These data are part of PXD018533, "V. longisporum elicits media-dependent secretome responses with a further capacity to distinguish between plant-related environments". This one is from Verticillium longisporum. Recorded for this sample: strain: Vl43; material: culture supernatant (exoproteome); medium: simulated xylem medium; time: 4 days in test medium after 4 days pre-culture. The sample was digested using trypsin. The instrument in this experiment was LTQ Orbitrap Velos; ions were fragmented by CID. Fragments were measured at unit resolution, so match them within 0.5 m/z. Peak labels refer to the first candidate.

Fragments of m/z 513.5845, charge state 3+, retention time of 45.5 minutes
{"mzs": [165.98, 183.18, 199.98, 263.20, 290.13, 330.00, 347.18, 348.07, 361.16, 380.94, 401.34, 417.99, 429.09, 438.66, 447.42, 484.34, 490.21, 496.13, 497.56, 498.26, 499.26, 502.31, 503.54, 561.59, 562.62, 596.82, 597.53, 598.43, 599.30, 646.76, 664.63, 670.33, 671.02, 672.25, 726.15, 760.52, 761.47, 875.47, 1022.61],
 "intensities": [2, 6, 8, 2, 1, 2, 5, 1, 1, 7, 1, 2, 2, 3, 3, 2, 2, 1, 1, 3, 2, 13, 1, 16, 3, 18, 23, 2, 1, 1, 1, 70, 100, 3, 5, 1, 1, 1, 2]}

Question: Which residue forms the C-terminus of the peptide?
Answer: Arginine, i.e. R.

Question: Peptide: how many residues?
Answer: The peptide has 13 residues.

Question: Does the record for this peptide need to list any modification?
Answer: None to report.

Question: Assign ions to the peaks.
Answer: 498.26 -> y4, 380.94 -> y6^2+, 438.66 -> y7^2+, 561.59 -> y9^2+, 596.82 -> y10^2+, 670.33 -> y11^2+, 447.42 -> y11^3+, 490.21 -> y12^3+, 199.98 -> b2, 347.18 -> b3, 417.99 -> b4, 183.18 -> b2-17

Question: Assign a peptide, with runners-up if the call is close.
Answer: AQFAVFDYVHADR
Match confidence: 99%

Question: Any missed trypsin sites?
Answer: Missed cleavages: none.

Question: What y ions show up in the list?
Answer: y4, y6, y7, y9, y10, y11 and y12.

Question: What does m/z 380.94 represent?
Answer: mz=380.94; ion=y6^2+; description=the last 6 residues (YVHADR), charge 2+